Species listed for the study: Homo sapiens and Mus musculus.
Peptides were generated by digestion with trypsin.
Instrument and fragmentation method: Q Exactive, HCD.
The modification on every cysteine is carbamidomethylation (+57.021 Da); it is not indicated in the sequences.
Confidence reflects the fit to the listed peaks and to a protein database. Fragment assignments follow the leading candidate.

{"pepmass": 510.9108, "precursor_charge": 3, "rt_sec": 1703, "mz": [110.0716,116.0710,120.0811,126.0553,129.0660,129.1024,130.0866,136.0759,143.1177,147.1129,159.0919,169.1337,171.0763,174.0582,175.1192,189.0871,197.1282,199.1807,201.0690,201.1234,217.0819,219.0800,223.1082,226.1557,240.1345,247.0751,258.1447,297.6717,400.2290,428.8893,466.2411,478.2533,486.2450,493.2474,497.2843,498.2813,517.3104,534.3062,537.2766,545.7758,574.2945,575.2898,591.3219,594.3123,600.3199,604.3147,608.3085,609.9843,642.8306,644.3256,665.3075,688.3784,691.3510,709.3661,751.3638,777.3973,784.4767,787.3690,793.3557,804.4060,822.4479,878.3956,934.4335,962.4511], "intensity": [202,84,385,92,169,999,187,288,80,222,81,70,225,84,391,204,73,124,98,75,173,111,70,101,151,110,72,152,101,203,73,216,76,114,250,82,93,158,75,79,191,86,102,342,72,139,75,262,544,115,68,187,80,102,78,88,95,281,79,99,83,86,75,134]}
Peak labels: 175.1192 (y1), 534.3062 (y4), 591.3219 (y5), 688.3784 (y6), 962.4511 (y8), 545.7758 (y9++), 642.8306 (y11++), 428.8893 (y11+++), 247.0751 (b2), 574.2945 (y5-NH3), 665.3075 (b6-H2O), 219.0800 (a2), 136.0759 (Imm-Y)
Call: MDPPKNCPGPVYR, 99%
Mods: only the fixed ones
Formula: C66H103N19O19S2
Matched intensity: 26%
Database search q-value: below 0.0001
Measured neutral mass: 1529.711 Da